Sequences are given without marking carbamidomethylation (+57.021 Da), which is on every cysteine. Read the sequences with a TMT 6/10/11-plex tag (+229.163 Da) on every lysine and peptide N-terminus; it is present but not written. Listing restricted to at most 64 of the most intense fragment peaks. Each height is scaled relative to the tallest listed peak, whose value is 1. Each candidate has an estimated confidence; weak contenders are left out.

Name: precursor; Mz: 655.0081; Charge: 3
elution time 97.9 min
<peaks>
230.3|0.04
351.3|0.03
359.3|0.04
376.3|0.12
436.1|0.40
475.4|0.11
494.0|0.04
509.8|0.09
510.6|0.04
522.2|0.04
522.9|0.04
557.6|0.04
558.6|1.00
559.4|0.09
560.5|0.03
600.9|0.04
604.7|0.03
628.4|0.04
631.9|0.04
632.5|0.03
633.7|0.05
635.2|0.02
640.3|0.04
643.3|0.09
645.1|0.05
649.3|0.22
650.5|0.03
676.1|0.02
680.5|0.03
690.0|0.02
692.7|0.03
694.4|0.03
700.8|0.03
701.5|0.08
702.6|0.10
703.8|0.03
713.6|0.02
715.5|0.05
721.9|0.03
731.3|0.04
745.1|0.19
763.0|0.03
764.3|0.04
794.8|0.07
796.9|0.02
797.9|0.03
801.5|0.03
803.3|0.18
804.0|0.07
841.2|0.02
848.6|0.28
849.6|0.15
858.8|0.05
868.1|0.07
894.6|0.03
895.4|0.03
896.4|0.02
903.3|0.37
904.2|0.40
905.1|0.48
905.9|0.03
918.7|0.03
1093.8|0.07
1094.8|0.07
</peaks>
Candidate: EYQISAGDFPEVK with a sodium ion in place of a proton (+21.982 Da); the site is not settled
Reliability: 90%
Neutral mass: 1962.002 Da
Annotation:
y1 376.3
y2 475.4
b8++ 558.6
y9++ 600.9
b9++ 631.9
parent-H2O+++ 649.3
y4 701.5
b11++ 745.1
y12++ 803.3
y5 848.6
y5 isotope 849.6

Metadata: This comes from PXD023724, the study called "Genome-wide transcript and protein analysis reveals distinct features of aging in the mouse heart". Source organism: Mus musculus. Recorded for this sample: strain: Diversity Outbred; material: heart; mixed in run: 10 mice of ages 6, 12 and 18 months, both sexes. Proteolysis: trypsin. Acquired on Orbitrap Fusion with CID. MS2 resolution: low (0.5 m/z tolerance).